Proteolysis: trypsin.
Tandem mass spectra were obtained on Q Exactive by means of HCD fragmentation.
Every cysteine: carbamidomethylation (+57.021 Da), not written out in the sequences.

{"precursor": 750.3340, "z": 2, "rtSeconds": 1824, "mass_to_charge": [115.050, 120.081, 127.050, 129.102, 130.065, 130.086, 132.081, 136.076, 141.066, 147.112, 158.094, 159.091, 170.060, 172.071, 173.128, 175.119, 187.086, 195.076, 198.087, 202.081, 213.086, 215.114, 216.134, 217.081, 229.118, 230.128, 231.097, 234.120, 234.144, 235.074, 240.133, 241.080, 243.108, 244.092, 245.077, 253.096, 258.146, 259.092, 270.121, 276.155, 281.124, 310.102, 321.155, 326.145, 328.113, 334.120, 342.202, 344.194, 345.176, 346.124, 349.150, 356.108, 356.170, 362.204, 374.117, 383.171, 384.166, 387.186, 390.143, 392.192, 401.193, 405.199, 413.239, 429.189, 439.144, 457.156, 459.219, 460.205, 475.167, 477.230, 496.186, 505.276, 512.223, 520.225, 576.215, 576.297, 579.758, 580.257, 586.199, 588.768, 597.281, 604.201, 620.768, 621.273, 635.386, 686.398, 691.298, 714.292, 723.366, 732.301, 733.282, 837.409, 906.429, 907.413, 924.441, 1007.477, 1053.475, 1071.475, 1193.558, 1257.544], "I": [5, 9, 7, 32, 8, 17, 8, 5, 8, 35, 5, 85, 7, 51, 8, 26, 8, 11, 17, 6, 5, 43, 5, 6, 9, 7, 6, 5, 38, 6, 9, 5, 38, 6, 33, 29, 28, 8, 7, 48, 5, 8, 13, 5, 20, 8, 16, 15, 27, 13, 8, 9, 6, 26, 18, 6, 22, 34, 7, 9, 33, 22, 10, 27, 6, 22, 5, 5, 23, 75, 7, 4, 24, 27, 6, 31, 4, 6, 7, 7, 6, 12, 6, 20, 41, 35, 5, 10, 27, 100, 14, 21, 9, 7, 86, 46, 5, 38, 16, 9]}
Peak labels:
- y_1, 147.112
- y_2, 234.144
- y_3, 362.204
- y_4, 477.230
- y_5, 576.297
- y_6, 723.366
- y_7, 837.409
- y_8, 924.441
- y_9, 1071.475
- y_10, 1257.544
- b_2, 115.050
- b_3, 172.071
- b_4, 243.108
- b_5, 429.189
- y_1-H2O, 129.102
- y_1-NH3, 130.086
- y_2-H2O, 216.134
- y_3-H2O, 344.194
- y_3-NH3, 345.176
- y_4-H2O, 459.219
- y_4-NH3, 460.205
- y_8-H2O, 906.429
- y_8-NH3, 907.413
- y_9-CH4SO, 1007.477
- y_10-CH4SO, 1193.558
- y_10-NH3++, 620.768
- b_6-CH4SO, 512.223
- a_4, 215.114
- a_5, 401.193
- internal-SNF, 349.150
- internal-M(ox)SNF, 496.186
- F immonium, 120.081
- W immonium, 159.091
Hits:
- GGGAWM(ox)SNFVDQSK [99%]
Monoisotopic mass: 1498.6511 Da
Intensity explained: 49%
Bond coverage: 12 of 13
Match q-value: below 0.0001
Measured neutral mass: 1498.653 Da